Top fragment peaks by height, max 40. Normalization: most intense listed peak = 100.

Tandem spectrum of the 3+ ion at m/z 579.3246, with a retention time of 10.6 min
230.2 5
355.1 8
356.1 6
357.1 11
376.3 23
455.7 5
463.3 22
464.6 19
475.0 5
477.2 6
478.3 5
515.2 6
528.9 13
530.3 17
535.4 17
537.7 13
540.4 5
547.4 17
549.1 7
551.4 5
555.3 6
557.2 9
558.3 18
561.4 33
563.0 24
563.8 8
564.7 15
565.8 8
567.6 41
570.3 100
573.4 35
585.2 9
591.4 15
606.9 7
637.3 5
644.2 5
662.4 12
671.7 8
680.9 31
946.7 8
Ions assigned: y1 +K(+229.16) = 376.3; y2 +S = 463.3; y3 +Q = 591.4; y4 +A = 662.4; b3 +(+229.16)-IAT = 515.2; b4 +E = 644.2; b8²⁺ = 537.7; b10²⁺ +AQ = 637.3; b11²⁺ +S = 680.9; b8-H2O²⁺ = 528.9
Match: (+229.16)-IATENSTQAQSK(+229.16) (prob. 99%)
Mass error: +0.1 ppm
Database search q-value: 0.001
Precursor neutral mass: 1734.952 Da

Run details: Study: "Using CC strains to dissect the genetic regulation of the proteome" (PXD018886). Species: Mus musculus. Liver proteomes from male and female mice of 58 Collaborative Cross inbred strains were profiled to study genetic and sex regulation of protein abundance and map protein QTLs. Samples were multiplexed in twelve TMT11plex sets with a pooled reference channel, each fractionated before LC-MS/MS. Experimental condition: material: liver; strain: Collaborative Cross inbred strains (mixed); mixed: 10 Collaborative Cross mice of both sexes plus pooled reference channel. Digestion enzyme: trypsin. Fragmentation: CID; instrument: Orbitrap Fusion Lumos. Fragment tolerance: 0.5 m/z.